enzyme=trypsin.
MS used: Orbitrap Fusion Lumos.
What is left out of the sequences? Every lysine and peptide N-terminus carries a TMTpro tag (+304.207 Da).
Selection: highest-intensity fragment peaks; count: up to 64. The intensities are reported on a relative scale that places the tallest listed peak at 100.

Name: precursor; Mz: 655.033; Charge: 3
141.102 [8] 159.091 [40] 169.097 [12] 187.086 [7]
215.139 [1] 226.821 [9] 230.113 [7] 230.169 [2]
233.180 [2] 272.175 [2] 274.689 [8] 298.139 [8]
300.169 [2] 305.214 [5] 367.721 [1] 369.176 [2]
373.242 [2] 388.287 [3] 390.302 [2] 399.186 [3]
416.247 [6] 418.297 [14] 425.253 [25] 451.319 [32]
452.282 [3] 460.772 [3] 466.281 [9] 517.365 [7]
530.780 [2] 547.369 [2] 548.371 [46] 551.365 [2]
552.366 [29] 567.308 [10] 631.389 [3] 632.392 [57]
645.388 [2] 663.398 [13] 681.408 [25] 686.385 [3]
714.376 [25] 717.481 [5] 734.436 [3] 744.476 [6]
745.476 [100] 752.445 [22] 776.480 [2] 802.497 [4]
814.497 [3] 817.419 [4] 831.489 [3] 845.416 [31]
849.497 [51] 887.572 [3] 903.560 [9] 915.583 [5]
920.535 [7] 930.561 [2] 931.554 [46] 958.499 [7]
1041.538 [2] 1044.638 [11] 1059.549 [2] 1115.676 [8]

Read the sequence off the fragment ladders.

The precursor at m/z 655.033 with charge 3+ has a neutral mass of 1962.077 Da.

y ladder, read from the C-terminal end, beginning with water plus a proton (19.018):
y1 451.319: +432.301 = K(+304.21)
y2 548.371: +97.052 = P
y3 663.398: +115.027 = D
y4 776.480: +113.082 = L/I
Remainder from the last y ion to MH+: 1186.60 = a gap that this step does not resolve

b ladder, starting at 1.007 for a proton, read from the N-terminus:
b1 452.282: +451.275 = F with the terminal +304.21
b2 567.308: +115.026 = D
b3 714.376: +147.068 = F
b4 845.416: +131.040 = M
b5 958.499: +113.083 = L/I
b6 1059.549: +101.050 = T

Joining the ladders at b 1059.549 and y 776.480: 128.06 = Q

Spectrum assigned to FDFMITQLDPK (calc. 1962.078 Da). The masses do not tell L from I, so that choice is not read from the ladders.

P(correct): 99%
Fragment assignments: 274.69 (y2(2+)) | 305.21 (whole tag) | 451.32 (y1) | 452.28 (b1) | 548.37 (y2) | 567.31 (b2) | 645.39 (y3-H2O) | 663.40 (y3) | 686.39 (a3) | 714.38 (b3) | 776.48 (y4) | 817.42 (a4) | 845.42 (b4) | 958.50 (b5) | 1041.54 (b6-H2O) | 1059.55 (b6)
Looks chimeric with: IVDIWLAPAETK [z=3] - 517.37 (b2) | 552.37 (y2) | 632.39 (b3) | 681.41 (y3) | 745.48 (b4) | 752.45 (y4) | 849.50 (y5) | 920.54 (y6) | 931.55 (b5) | 1044.64 (b6) | 1115.68 (b7)